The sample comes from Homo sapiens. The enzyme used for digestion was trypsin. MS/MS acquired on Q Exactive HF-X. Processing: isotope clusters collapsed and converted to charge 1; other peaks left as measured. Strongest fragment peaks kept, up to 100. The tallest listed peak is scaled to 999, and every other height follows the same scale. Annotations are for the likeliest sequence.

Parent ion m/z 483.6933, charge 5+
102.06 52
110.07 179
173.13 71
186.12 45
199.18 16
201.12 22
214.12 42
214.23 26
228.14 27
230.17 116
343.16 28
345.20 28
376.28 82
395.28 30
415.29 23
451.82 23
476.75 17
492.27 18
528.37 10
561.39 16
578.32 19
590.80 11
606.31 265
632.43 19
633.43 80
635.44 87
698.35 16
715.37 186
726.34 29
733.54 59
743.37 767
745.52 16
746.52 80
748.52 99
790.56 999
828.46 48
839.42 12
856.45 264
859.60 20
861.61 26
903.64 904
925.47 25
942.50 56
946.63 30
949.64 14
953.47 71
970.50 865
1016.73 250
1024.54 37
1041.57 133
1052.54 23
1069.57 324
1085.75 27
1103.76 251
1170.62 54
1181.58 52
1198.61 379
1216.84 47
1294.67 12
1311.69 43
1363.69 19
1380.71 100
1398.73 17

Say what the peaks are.
376.28 y1 +K[TMT6plex]
733.54 y2 +K[TMT6plex]
790.56 y3 +G
903.64 y4 +L
1016.73 y5 +L
1103.76 y6 +S
1216.84 y7 +L
345.20 b1 +[TMT6plex]-D
492.27 b2 +F
606.31 b3 +N
743.37 b4 +H
856.45 b5 +I
970.50 b6 +N
1069.57 b7 +V
1198.61 b8 +E
1311.69 b9 +L
1398.73 b10 +S
1085.75 y6-18
726.34 b4-17
839.42 b5-17
953.47 b6-17
476.75 b6-18^2
1052.54 b7-17
1181.58 b8-17
590.80 b8-18^2
1294.67 b9-17
1380.71 b10-18
578.32 a3
715.37 a4
828.46 a5
942.50 a6
1041.57 a7
1170.62 a8
173.13 internal-LS-28
186.12 internal-NV-28
201.12 internal-LS
214.12 internal-NV
228.14 internal-IN
343.16 internal-NVE
415.29 internal-GK[TMT6plex]
528.37 internal-LGK[TMT6plex]
102.06 imm E
110.07 imm H
230.17 cleaved tag

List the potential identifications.
[TMT6plex]-DFNHINVELSLLGK[TMT6plex]K[TMT6plex] 0.99

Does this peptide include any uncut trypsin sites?
1, after K14.

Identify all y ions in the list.
y1, y2, y3, y4, y5, y6 and y7.